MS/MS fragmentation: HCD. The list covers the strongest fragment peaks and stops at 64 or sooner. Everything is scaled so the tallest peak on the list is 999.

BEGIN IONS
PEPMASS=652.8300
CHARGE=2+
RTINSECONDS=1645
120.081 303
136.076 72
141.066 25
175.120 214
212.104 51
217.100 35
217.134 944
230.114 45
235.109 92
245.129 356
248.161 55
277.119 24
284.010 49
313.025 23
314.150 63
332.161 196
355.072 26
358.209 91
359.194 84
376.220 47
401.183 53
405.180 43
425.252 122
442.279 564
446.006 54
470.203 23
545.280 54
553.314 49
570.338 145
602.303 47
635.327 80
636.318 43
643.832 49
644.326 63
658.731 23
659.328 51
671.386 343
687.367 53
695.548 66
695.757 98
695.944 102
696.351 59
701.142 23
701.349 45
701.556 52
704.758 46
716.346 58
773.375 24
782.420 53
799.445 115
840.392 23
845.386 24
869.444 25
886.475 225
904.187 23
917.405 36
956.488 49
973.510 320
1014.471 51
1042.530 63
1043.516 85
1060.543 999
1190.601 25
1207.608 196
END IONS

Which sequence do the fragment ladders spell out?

The precursor sits at m/z 652.8300 with charge 2+, so the neutral mass is 1303.645 Da.

y series | from C-terminus | start H2O + H+ (19.018):
y1 175.120: +156.102 = R
y? 442.279: +267.159 = a gap (residues unknown)
y? 570.338: +128.059 = Q
y? 671.386: +101.048 = T
y? 799.445: +128.059 = Q
y? 886.475: +87.030 = S
y? 973.510: +87.035 = S
y? 1060.543: +87.033 = S
y? 1207.608: +147.065 = F
Subtracting the last y ion from MH+: 97.04 = P

b series (read from the N-terminus; start 1.007, a proton):
b2 245.129: +244.122 = tentatively F + P, or L/I + M, order unknown
b3 332.161: +87.032 = S

These steps get as far as PFSSSQTQ<267.159>R, leaving the gaps open.

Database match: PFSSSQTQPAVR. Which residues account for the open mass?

The gap of 267.159 is PAV, calculated 267.158.
Its calculated mass is 1303.652 Da, and the precursor gives 1303.645.

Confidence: good
Matched peaks: 120.08 -> F immonium, 175.12 -> y1, 212.10 -> internal QT-H2O, 217.10 -> internal FS-H2O, 217.13 -> a2, 230.11 -> internal QT, 235.11 -> internal FS, 245.13 -> b2, 314.15 -> b3-H2O, 332.16 -> b3, 401.18 -> b4-H2O, 425.25 -> y4-NH3, 442.28 -> y4, 553.31 -> y5-NH3, 570.34 -> y5, 643.83 -> parent-H2O²⁺, 644.33 -> parent-NH3²⁺, 671.39 -> y6, 782.42 -> y7-NH3, 799.45 -> y7, 845.39 -> b8-H2O, 869.44 -> y8-NH3, 886.48 -> y8, 956.49 -> y9-NH3, 973.51 -> y9, 1042.53 -> y10-H2O, 1043.52 -> y10-NH3, 1060.54 -> y10, 1207.61 -> y11